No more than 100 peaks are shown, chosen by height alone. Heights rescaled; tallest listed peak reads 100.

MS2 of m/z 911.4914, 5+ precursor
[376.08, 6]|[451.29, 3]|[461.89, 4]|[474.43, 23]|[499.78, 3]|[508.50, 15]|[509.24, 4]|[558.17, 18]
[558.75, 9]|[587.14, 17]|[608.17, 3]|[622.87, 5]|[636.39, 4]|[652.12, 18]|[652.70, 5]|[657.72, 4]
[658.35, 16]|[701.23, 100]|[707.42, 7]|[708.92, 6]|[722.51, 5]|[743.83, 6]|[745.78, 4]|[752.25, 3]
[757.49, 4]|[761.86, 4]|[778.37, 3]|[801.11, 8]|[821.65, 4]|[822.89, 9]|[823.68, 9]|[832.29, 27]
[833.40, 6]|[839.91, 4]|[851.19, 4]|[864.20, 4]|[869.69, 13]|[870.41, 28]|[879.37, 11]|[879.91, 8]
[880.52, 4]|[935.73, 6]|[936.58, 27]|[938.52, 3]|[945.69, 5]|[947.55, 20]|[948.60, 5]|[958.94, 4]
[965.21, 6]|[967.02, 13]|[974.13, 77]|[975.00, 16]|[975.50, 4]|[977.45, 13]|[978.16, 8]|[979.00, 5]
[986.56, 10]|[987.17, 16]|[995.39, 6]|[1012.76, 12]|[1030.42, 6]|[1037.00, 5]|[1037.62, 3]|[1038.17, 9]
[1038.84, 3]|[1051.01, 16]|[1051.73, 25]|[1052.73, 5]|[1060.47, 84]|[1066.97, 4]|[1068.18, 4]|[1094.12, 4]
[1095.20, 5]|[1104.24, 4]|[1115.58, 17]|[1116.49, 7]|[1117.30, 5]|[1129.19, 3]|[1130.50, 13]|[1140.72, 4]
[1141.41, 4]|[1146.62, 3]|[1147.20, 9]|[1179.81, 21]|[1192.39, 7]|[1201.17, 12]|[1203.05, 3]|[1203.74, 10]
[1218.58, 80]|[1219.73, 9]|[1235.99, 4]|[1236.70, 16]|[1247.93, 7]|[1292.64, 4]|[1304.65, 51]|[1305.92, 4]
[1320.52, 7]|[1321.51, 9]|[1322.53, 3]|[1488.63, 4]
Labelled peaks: 701.23 b7^2+ | 1060.47 b13^2+ | 1218.58 y19^2+ | 974.13 y15^2+ | 1304.65 b17^2+ | 474.43 y6^2+ | 947.55 y6 | 1115.58 y8 | 508.50 y2 | 986.56 b12^2+ | 822.89 b9^2+ | 1116.49 y8 M+1 | 1247.93 b16^2+ | 948.60 y6 M+1 | 722.51 y4 | 451.29 y1
Possible sequences:
1. (+304.21)-K(+304.21)LGDNTYPFLLTFPDYLPC(+57.02)SVM(+15.99)LQPAPQDVGK(+304.21): very likely, 90%
Formula: C191[13C]21H329N41[15N]6O58S2; Calculated monoisotopic mass: 4552.4208 Da; Precursor error: -0.0 ppm; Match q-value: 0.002; Residues the ladder does not order: K1-Y7, P8-F9, L10-T12, P14-Y16, P18-Q24, P25-A26, P27-Q28, D29-V30

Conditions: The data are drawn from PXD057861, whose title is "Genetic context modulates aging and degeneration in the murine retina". The sample derives from Mus musculus. Sample conditions: material: retina; mixed conditions: nine mouse strains at 4, 12 and 18 months, both sexes, plus pooled carrier channel. The sample was digested using trypsin. The peptide ions were fragmented by CID; the mass spectrometer was Orbitrap Eclipse. Fragments were measured at unit resolution, so match them within 0.5 m/z.